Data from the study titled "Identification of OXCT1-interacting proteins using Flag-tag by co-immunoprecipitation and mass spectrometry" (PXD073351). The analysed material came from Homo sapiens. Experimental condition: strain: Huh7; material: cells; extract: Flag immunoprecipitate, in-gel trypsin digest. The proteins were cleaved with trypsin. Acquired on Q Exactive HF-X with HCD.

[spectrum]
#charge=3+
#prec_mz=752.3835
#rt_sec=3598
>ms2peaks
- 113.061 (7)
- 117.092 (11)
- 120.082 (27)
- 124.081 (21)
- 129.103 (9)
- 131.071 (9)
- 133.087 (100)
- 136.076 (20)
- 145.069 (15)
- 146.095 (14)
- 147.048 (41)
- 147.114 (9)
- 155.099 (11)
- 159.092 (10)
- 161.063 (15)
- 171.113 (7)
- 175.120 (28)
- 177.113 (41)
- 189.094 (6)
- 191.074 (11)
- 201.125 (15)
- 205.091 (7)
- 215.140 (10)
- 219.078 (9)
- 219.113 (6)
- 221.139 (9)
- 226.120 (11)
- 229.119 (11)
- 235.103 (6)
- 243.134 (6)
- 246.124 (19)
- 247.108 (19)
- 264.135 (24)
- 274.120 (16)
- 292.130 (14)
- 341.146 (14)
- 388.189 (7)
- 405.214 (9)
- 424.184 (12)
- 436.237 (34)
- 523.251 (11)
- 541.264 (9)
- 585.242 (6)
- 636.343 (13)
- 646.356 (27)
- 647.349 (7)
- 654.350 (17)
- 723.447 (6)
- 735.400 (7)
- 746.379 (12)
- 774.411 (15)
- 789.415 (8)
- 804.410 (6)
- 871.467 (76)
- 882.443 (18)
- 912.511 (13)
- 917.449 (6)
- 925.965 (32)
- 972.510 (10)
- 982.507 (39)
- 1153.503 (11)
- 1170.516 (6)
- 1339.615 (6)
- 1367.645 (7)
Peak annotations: 175.120 (y1+) | 646.356 (y6+) | 774.411 (y7+) | 871.467 (y8+) | 436.237 (y8++) | 972.510 (y9+) | 789.415 (y14++) | 882.443 (y16++) | 925.965 (y17++) | 982.507 (y18++) | 292.130 (b2+) | 405.214 (b3+) | 1170.516 (b10+) | 917.449 (y17-NH3++) | 274.120 (b2-H2O+) | 388.189 (b3-NH3+) | 1153.503 (b10-NH3+) | 1367.645 (b12-NH3+) | 264.135 (a2+) | 746.379 (precursor-H2O+++) | 201.125 (int. LS) | 215.140 (int. LT) | 226.120 (int. PQ) | 229.119 (int. VE) | 243.134 (int. EL) | 136.076 (immonium Y)
Candidate: QYLSGELEVELTPQGTLAER with a sodium ion in place of a proton (+21.982 Da) (unlocalised) 90%
Protein match: Succinyl-CoA:3-ketoacid coenzyme A transferase 1, mitochondrial (OXCT1, P55809); Taxon: Homo sapiens; Precursor neutral mass: 2254.129 Da